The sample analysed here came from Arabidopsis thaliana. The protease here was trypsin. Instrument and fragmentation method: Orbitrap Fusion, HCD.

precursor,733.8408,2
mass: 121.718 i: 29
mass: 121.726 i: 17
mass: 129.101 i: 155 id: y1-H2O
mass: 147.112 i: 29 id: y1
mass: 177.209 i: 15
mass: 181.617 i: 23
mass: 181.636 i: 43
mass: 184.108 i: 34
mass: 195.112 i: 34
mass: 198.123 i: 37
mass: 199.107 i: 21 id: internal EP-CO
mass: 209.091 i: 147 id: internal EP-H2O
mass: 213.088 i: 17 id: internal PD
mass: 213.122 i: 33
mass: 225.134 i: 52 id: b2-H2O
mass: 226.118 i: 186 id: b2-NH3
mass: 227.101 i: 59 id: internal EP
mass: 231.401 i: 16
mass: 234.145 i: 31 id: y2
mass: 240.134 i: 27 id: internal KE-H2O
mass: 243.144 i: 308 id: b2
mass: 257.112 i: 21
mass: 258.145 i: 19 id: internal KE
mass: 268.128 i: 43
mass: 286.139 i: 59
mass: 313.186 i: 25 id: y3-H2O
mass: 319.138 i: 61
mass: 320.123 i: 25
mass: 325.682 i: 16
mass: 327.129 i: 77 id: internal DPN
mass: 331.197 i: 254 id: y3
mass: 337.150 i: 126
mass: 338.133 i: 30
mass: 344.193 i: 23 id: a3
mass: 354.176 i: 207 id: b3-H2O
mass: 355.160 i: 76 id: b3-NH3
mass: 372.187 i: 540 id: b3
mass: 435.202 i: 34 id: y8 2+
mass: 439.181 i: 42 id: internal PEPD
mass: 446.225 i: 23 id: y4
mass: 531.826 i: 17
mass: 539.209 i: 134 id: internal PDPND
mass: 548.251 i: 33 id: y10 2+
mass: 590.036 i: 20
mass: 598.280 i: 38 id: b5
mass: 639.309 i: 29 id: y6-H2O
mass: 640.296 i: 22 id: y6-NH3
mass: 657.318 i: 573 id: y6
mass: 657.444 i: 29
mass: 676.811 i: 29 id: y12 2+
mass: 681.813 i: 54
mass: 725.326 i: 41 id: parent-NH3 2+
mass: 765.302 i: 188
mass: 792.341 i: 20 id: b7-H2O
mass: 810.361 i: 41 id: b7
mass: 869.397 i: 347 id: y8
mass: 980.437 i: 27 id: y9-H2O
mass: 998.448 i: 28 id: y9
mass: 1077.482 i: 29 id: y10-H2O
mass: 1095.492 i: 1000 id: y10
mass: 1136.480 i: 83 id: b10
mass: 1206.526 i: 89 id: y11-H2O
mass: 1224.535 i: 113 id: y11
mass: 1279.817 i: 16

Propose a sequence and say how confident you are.
NKEPEPDPNDPSK (99%)

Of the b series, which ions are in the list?
b2, b3, b5, b7 and b10.

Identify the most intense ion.
m/z 1095.492 corresponds to y10, i.e. the last 10 residues (PEPDPNDPSK), charge 1+.

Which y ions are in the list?
y1, y2, y3, y4, y6, y8, y9, y10, y11 and y12.